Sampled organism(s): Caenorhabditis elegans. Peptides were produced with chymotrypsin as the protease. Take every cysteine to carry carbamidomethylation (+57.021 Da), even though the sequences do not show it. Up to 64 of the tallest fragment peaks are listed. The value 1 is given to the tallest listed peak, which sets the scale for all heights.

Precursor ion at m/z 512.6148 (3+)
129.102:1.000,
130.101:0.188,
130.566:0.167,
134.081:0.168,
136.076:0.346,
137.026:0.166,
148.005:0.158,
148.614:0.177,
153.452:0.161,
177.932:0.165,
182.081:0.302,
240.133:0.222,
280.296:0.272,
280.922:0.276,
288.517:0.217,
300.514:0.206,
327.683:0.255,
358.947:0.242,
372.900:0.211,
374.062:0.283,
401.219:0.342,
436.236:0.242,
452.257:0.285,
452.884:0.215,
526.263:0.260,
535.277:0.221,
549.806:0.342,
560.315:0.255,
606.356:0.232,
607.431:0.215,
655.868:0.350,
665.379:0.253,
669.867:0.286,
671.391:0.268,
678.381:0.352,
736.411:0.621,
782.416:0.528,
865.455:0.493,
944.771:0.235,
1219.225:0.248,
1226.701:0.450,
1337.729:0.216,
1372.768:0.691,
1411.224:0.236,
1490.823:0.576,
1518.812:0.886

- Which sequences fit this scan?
  KREEKEAARKQY, probability 99%

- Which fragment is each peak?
  y1 (182.08), y5 (665.38), y6 (736.41), y7 (865.46), b5 (671.39), b7++ (436.24), b9++ (549.81), b10 (1226.70), b4-NH3 (526.26), b5-NH3++ (327.68), b6-H2O (782.42), b11-NH3 (1337.73), imm(Y) (136.08)

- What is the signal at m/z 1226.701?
  For m/z 1226.701, the assignment is b10: the first 10 residues (KREEKEAARK), charge 1+.

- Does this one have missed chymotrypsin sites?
  No missed cleavages.